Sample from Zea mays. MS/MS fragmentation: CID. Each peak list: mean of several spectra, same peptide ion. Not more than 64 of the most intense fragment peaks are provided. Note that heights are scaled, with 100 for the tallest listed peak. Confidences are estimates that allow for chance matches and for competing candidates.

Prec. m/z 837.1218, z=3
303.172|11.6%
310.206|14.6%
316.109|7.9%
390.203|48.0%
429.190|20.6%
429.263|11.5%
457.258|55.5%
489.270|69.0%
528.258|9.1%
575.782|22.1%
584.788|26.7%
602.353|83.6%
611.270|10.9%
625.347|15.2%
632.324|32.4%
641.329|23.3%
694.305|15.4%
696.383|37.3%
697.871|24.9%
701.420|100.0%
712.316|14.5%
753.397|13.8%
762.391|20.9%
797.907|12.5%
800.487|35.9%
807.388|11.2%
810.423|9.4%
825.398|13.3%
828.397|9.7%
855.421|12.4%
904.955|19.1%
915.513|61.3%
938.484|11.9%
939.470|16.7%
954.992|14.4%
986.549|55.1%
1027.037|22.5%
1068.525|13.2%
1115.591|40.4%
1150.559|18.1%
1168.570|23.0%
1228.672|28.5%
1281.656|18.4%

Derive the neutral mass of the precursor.
(m/z − 1.00728) × 3 = 2508.344 Da.

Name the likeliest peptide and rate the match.
LTLEPAAGGEQTILEADVVLVSAGR
Match probability: 0.99
Alternative assignments: none

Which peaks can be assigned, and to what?
303.172: y3, 310.206: b3-H2O, 316.109: internal EAD, 390.203: y4, 429.190: internal LEAD, 429.263: a4, 457.258: b4, 489.270: y5, 602.353: y6, 625.347: b6, 696.383: b7, 701.420: y7, 753.397: b8, 800.487: y8, 810.423: b9, 915.513: y9, 939.470: b10, 986.549: y10, 1027.037: y21^2, 1115.591: y11, 1150.559: b12-H2O, 1168.570: b12, 1228.672: y12, 1281.656: b13

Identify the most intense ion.
The signal at m/z 701.420 is annotated y7: the last 7 residues (VLVSAGR), charge 1+.

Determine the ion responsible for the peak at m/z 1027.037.
The peak at m/z 1027.037 is assigned to y21^2, which represents the last 21 residues (PAAGGEQTILEADVVLVSAGR), charge 2+.

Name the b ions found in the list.
b4, b6, b7, b8, b9, b10, b12 and b13.